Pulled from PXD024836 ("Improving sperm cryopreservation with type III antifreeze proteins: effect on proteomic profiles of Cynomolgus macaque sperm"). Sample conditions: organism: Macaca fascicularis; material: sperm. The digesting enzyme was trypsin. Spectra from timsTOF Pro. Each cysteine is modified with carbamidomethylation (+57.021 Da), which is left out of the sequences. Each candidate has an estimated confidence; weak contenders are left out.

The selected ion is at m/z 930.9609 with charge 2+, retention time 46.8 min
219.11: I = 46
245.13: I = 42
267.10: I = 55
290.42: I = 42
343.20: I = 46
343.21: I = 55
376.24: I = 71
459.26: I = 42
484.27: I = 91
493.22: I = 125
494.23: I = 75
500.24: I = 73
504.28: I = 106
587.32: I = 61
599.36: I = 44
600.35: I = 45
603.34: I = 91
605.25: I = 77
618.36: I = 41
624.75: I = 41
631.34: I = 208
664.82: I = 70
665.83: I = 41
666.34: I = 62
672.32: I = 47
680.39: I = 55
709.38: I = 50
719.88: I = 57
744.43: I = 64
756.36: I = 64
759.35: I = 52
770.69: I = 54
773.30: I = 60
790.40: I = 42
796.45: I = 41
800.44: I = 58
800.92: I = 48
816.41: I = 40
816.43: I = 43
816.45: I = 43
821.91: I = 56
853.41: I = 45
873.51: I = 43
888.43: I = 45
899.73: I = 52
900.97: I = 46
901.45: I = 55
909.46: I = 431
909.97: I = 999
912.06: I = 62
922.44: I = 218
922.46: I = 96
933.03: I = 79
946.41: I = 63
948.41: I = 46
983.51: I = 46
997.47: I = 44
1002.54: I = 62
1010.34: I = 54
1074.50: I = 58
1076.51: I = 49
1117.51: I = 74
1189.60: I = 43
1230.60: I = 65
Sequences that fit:
#1 AFALEVIK[+43.0058]STHQCWK [weak]
Measured neutral mass: 1859.907 Da
Peak annotations:
- 219.11: b2
- 493.22: y3
- 631.34: b6
- 744.43: b7
- 756.36: b13-NH3²⁺
- 821.91: y13²⁺
- 922.46: precursor-NH3²⁺
- 946.41: y7
- 1002.54: b9
- 1117.51: y8
- 1230.60: y9